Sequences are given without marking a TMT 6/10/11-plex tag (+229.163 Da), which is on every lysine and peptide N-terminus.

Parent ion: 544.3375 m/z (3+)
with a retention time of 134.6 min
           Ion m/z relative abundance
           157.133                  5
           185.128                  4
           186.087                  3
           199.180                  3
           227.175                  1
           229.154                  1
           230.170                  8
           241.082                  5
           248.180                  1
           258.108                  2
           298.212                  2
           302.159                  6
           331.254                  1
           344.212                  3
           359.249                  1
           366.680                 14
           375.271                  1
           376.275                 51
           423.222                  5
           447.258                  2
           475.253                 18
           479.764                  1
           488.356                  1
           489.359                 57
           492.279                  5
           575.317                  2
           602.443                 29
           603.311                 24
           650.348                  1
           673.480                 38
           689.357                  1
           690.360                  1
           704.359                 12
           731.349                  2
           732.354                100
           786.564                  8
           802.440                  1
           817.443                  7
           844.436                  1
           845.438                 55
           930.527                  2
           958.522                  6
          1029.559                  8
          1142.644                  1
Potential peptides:
- GGMQELIALIK - very high
Molecular formula: C68[13C]8H133N15[15N]2O19S
Monoisotopic mass: 1629.9893 Da
Intensity explained: 89%
Bond coverage: 9 of 10
Taxon: Drosophila melanogaster
Residues whose order the peaks leave open: G1-G2
Assignments: int(IA-CO) (157.133); int(IA) (185.128); int(LI-CO) (199.180); int(LI) (227.175); whole tag (230.170); int(QE) (258.108); int(LIA) (298.212); b2 (344.212); y1-NH3 (359.249); y1 (376.275); a3 (447.258); b3 (475.253); y2 (489.359); a4 (575.317); y3 (602.443); b4 (603.311); y4 (673.480); a5 (704.359); b5 (732.354); y5 (786.564); a6 (817.443); b6 (845.438); a7 (930.527); b7 (958.522); b8 (1029.559); b9 (1142.644)

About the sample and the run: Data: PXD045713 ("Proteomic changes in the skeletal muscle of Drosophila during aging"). Organism of origin: Drosophila melanogaster. Experimental condition: run type: fraction series; strain: w1118; material: thorax (skeletal muscle), male; mixed conditions: age 1 week and 8 weeks; fraction: 12. Peptides were generated by digestion with trypsin. Instrument = Orbitrap Fusion; fragmentation = HCD.